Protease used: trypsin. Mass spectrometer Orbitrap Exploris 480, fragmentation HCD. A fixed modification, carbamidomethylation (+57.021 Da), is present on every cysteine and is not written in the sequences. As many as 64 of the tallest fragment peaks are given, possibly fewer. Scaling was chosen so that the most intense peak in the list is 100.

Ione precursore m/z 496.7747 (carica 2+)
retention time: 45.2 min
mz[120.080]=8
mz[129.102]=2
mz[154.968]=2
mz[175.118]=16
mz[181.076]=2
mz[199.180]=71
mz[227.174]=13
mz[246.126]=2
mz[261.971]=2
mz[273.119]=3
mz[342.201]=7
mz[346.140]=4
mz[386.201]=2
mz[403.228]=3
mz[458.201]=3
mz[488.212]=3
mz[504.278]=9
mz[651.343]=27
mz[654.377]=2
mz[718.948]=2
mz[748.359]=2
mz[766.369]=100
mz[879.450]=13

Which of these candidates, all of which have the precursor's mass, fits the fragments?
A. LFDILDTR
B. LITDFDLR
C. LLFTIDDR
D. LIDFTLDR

Answer: D

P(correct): 0.99
Matched peaks:
120.08  immonium F
175.12  y_1
199.18  a_2
227.17  b_2
273.12  y_2-17
342.20  b_3
386.20  y_3-17
403.23  y_3
504.28  y_4
651.34  y_5
748.36  y_6-18
766.37  y_6
879.45  y_7